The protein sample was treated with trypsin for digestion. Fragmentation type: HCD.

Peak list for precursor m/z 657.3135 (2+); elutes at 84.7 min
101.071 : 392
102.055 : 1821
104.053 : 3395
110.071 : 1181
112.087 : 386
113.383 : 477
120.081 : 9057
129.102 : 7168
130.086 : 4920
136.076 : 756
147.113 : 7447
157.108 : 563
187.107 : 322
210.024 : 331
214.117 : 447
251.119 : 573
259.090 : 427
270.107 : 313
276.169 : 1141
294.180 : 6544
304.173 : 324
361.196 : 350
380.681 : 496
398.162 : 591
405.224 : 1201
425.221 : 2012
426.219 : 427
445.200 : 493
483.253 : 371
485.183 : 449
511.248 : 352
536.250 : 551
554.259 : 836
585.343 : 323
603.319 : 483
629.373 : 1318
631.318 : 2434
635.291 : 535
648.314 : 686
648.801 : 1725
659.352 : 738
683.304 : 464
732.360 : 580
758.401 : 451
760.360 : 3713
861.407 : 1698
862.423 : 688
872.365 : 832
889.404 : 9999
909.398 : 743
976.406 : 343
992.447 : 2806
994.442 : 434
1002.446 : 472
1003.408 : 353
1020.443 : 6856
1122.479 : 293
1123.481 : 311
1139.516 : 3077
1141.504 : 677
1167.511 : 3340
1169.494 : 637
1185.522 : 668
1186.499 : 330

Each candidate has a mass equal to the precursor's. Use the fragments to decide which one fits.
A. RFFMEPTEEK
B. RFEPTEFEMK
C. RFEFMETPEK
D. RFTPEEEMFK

Answer: D

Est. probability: 99%
Peaks accounted for: y1+ (147.113), y2+ (294.180), y3+ (425.221), y4+ (554.259), y5+ (683.304), y7+ (909.398), b2+ (304.173), b3+ (405.224), b5+ (631.318), b6+ (760.360), b6++ (380.681), b7+ (889.404), b7++ (445.200), b8+ (1020.443), b9+ (1167.511), y1-H2O+ (129.102), y1-NH3+ (130.086), y2-H2O+ (276.169), y4-H2O+ (536.250), y6-NH3++ (398.162), b8-NH3+ (1003.408), a5+ (603.319), a7+ (861.407), a8+ (992.447), a9+ (1139.516), precursor-NH3++ (648.801), int EE (259.090), immonium E (102.055), immonium M (104.053), immonium R-NH3 (112.087), immonium F (120.081)